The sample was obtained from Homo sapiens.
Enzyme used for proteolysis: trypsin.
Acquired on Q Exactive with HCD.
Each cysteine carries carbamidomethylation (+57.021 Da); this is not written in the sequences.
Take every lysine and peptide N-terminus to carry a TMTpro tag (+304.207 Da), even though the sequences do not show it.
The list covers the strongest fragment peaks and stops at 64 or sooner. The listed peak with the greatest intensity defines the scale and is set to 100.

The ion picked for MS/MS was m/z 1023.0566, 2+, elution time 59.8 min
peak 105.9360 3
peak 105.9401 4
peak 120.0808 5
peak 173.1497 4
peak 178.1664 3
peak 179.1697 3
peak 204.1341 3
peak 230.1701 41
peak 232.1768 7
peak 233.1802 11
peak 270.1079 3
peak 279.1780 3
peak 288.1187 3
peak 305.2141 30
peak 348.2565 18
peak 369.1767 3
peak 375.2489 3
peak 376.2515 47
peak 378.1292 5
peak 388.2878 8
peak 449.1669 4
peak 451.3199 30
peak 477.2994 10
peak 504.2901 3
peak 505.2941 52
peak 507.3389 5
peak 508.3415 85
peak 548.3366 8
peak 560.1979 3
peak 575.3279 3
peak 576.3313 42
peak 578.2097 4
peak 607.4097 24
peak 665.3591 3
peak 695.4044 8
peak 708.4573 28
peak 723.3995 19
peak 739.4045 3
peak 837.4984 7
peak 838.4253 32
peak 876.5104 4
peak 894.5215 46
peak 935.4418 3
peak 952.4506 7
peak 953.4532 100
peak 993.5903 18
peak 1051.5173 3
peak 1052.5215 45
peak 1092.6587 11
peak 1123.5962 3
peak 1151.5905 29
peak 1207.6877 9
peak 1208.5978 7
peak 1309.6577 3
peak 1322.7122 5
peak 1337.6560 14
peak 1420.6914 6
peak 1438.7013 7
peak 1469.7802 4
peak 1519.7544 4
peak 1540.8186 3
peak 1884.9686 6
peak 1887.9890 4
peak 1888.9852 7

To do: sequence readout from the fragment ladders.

Since the precursor at m/z 1023.0566 has charge 2+, its neutral mass is 2044.099 Da.

Start at 19.018 (water plus a proton) and follow the y series from the C-terminus:
y1 451.3199: +432.3021 = K(+304.21)
y2 508.3415: +57.0216 = G
y3 607.4097: +99.0682 = V
y4 708.4573: +101.0476 = T
y5 837.4984: +129.0411 = E
y6 894.5215: +57.0231 = G
y7 993.5903: +99.0688 = V
y8 1092.6587: +99.0684 = V
y9 1207.6877: +115.0290 = D
y10 1322.7122: +115.0245 = D
y11 1469.7802: +147.0680 = F
y12 1540.8186: +71.0384 = A
Between the last y ion and the whole peptide (MH+): 504.29 = possibly A + E, after taking off the terminal +304.21

b series (read from the N-terminus; start 1.007, a proton):
b1 376.2515: +375.2442 = A with the terminal +304.21
b2 505.2941: +129.0426 = E
b3 576.3313: +71.0372 = A
b4 723.3995: +147.0682 = F
b5 838.4253: +115.0258 = D
b6 953.4532: +115.0279 = D
b7 1052.5215: +99.0683 = V
b8 1151.5905: +99.0690 = V
b? 1337.6560: +186.0655 = possibly W, or A + D, or E + G
b? 1438.7013: +101.0453 = T
Spacing between the final b ion and MH+ minus water: 588.39 = possibly K(+304.21) + R

For the matched peptide, AEAFDDVVGETVGK, the calculated mass is 2044.097 Da.

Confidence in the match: almost certain, 99%
Identified fragments:
451.3199 → y(1)
508.3415 → y(2)
607.4097 → y(3)
708.4573 → y(4)
837.4984 → y(5)
894.5215 → y(6)
993.5903 → y(7)
1092.6587 → y(8)
1207.6877 → y(9)
1322.7122 → y(10)
1469.7802 → y(11)
1540.8186 → y(12)
376.2515 → b(1)
505.2941 → b(2)
576.3313 → b(3)
723.3995 → b(4)
838.4253 → b(5)
953.4532 → b(6)
1052.5215 → b(7)
1151.5905 → b(8)
1337.6560 → b(10)
1438.7013 → b(11)
876.5104 → y(6)-H2O
935.4418 → b(6)-H2O
1420.6914 → b(11)-H2O
1519.7544 → b(12)-H2O
348.2565 → a(1)
477.2994 → a(2)
548.3366 → a(3)
695.4044 → a(4)
1123.5962 → a(8)
1309.6577 → a(10)
270.1079 → internal GET-H2O
288.1187 → internal GET
378.1292 → internal FDD
449.1669 → internal AFDD
120.0808 → F immonium
305.2141 → intact tag